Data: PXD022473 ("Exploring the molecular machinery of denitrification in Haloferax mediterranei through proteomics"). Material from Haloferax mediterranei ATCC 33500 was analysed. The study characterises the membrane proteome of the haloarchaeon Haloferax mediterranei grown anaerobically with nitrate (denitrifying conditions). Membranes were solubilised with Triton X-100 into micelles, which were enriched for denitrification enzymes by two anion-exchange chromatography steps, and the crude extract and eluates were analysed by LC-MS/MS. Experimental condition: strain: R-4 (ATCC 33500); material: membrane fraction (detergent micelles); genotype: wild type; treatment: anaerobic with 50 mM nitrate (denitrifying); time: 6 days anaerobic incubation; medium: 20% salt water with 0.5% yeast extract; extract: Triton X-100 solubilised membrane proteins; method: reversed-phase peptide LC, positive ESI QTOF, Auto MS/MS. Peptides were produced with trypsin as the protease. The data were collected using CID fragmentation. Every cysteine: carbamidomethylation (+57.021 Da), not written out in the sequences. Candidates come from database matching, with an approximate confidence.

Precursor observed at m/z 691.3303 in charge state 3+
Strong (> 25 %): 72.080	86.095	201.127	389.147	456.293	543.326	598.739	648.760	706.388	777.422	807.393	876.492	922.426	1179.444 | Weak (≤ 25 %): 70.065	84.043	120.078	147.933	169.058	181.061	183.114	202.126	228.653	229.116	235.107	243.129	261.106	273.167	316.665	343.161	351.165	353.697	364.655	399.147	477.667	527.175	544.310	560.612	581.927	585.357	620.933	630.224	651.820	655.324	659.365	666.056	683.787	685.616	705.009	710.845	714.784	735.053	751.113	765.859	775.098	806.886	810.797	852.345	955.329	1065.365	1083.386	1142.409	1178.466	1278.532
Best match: EVCADEDIEIVAYSPLAR plus a sodium ion in place of a proton (+21.982 Da), site not determined
Assignment confidence: 90%
Peak labels: y7 (777.422); imm(L/I) (86.095); imm(V) (72.080); y6 (706.388); y5 (543.326); y4 (456.293); b3 (389.147); y8 (876.492); y16²⁺ (922.426); y14²⁺+i (807.393); a2 (201.127); b9-H2O (1065.365); y14²⁺ (806.886); b10-H2O (1178.466); imm(P) (70.065); y4²⁺ (228.653); b9 (1083.386); imm(E-H2O) (84.043); int. AY (235.107); b2 (229.116); y6²⁺ (353.697)